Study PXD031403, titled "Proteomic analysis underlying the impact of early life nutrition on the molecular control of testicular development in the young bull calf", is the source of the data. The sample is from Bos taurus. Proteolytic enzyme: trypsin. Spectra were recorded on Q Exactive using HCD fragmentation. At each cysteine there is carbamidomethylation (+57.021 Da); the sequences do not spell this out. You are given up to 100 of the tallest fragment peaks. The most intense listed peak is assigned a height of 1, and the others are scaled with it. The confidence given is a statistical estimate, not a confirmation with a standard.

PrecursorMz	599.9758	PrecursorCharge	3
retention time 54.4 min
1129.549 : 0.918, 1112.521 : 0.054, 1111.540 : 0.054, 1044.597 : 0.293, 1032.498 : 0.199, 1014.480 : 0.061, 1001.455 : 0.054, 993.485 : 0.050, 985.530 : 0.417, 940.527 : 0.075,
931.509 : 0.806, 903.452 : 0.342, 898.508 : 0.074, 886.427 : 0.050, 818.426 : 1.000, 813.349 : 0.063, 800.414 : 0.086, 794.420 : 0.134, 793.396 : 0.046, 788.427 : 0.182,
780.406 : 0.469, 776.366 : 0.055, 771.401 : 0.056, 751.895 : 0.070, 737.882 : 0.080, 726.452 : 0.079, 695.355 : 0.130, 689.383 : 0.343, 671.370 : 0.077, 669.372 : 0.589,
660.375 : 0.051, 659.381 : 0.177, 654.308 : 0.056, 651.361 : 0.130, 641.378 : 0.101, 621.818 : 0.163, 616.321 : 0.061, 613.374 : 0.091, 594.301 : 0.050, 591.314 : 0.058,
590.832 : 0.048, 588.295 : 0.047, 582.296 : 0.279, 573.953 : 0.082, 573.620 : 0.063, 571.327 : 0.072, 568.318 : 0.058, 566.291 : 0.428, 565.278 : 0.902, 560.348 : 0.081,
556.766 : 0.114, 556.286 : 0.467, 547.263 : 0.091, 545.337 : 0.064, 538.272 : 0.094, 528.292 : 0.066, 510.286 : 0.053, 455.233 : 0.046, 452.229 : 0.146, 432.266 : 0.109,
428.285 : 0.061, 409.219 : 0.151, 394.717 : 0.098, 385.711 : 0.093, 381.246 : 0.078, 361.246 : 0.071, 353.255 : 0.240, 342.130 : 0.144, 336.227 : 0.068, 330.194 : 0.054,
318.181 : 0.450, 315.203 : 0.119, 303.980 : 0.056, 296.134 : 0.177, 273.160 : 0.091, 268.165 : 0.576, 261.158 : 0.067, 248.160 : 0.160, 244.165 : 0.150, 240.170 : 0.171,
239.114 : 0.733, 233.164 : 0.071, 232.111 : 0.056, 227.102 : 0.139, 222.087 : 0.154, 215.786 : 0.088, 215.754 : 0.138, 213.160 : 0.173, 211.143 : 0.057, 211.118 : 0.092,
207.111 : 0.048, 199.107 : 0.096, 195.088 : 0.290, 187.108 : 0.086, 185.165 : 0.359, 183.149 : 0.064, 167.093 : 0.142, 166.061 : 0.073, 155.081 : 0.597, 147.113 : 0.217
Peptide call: THGLFLPEDENLREK
Estimated confidence: very strong, 99%
Modifications: none; Calculated monoisotopic mass: 1796.9057 Da; Precursor error: -0.1 ppm; Matched intensity: 51%; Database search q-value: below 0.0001; From protein: Aspartyl/asparaginyl beta-hydroxylase (ASPH, Q28056); Precursor neutral mass: 1796.906 Da; Stretches of unproven order: L12-E14
Interpreted peaks:
1129.549,y9
565.278,y9++
239.114,b2
669.372,b6
780.406,y13++
556.286,b5
318.181,int GLF
566.291,y14+++
903.452,y7
195.088,int HG
147.113,y1
1032.498,y8
788.427,y6
296.134,b3
659.381,y5
621.818,y10++
409.219,b4
452.229,y7++
342.130,int PED
167.093,int HG-CO
227.102,int PE
695.355,y11++
651.361,b6-H2O
556.766,y9-NH3++
641.378,y5-H2O
394.717,y6++
199.107,int PE-CO
538.272,b5-H2O
385.711,y6-H2O++
211.118,a2
233.164,int LF-CO
751.895,y12++
261.158,int LF
528.292,a5
545.337,y4
183.149,int LP-CO
1014.480,y8-H2O
211.143,int LP
771.401,y6-NH3
330.194,y5++
1112.521,y9-NH3
1111.540,y9-H2O
594.301,precursor-NH3+++
886.427,y7-NH3
Another precursor seems to contribute: VLSGDLGQLPAK (2+), giving b2 213.160, y3 315.203, y4 428.285, y7 726.452, y10 985.530